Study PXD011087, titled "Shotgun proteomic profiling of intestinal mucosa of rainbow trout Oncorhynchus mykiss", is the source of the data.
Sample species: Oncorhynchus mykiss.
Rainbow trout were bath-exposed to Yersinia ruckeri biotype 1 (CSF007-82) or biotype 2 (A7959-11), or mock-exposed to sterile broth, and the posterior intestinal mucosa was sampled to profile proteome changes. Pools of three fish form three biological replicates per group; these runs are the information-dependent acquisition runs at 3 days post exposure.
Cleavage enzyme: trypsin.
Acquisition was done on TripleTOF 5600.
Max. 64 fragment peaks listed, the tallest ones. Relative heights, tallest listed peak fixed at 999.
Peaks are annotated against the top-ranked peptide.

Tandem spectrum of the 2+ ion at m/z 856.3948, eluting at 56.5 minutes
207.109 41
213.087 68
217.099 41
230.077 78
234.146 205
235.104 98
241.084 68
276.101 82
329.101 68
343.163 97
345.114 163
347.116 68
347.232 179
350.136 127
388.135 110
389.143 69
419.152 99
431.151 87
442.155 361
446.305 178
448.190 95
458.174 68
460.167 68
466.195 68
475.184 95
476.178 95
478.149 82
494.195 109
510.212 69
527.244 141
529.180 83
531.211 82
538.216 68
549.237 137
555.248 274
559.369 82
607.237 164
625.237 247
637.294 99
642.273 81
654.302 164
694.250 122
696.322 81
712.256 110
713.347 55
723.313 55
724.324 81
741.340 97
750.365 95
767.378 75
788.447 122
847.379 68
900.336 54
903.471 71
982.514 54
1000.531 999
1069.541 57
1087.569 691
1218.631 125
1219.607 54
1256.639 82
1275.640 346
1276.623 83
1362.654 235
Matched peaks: 213.087 -> internal-PD | 230.077 -> internal-DN | 234.146 -> y2 | 276.101 -> internal-SGM | 343.163 -> internal-NDL | 347.232 -> y3 | 350.136 -> b3 | 419.152 -> b4-H2O | 446.305 -> y4 | 466.195 -> a5 | 476.178 -> b5-H2O | 494.195 -> b5 | 555.248 -> internal-PDNDL | 625.237 -> b6 | 694.250 -> b7-H2O | 712.256 -> b7 | 788.447 -> y7 | 847.379 -> precursor-H2O²⁺ | 903.471 -> y8 | 982.514 -> y9-H2O | 1000.531 -> y9 | 1069.541 -> y10-H2O | 1087.569 -> y10 | 1218.631 -> y11 | 1275.640 -> y12 | 1362.654 -> y13
Candidates, best first: {"SDFSGMSPDNDLVLSK": 0.99}
Modified residues: none | Precursor error: -1.2 ppm | Intensity explained: 58% | Order not fixed by the main ion series: S1-F3, N10-L12, S15-K16